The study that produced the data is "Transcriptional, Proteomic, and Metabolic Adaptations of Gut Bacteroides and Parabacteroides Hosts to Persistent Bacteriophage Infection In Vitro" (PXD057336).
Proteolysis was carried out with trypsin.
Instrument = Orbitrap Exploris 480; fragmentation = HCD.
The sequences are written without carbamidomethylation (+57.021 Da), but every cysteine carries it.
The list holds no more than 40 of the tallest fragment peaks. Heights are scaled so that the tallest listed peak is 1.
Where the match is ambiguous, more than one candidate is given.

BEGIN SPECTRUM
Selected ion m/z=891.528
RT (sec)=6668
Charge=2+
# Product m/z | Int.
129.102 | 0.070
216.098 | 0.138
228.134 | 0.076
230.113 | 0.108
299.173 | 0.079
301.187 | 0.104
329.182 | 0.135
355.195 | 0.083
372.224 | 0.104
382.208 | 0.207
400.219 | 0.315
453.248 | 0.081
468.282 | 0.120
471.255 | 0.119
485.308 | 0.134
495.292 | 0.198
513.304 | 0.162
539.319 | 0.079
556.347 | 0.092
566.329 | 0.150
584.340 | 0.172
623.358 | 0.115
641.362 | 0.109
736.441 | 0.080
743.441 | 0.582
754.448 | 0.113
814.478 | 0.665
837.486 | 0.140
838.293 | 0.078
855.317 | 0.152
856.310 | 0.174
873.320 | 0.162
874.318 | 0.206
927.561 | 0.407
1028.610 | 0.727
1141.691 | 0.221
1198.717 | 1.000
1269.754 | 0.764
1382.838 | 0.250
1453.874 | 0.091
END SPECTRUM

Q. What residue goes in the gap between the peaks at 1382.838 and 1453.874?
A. The spacing comes out at 71.036. That corresponds to alanine (A), residue mass 71.037.

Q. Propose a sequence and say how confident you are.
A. TGGLALAGLTIAPSTILGR, probability 99%

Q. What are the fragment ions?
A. 216.098 -> b3, 228.134 -> internal GGL, 299.173 -> internal GGLA, 301.187 -> a4, 329.182 -> b4, 372.224 -> a5, 382.208 -> b5-18, 400.219 -> b5, 485.308 -> a6, 495.292 -> b6-18, 513.304 -> b6, 556.347 -> a7, 566.329 -> b7-18, 584.340 -> b7, 641.362 -> b8, 736.441 -> b9-18, 743.441 -> y7, 754.448 -> b9, 814.478 -> y8, 837.486 -> b10-18, 927.561 -> y9, 1028.610 -> y10, 1141.691 -> y11, 1198.717 -> y12, 1269.754 -> y13, 1382.838 -> y14, 1453.874 -> y15

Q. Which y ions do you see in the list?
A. y7, y8, y9, y10, y11, y12, y13, y14 and y15.

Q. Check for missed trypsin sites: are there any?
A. Missed sites: 0.

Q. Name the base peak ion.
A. m/z 1198.717 is y12: the last 12 residues (GLTIAPSTILGR), charge 1+.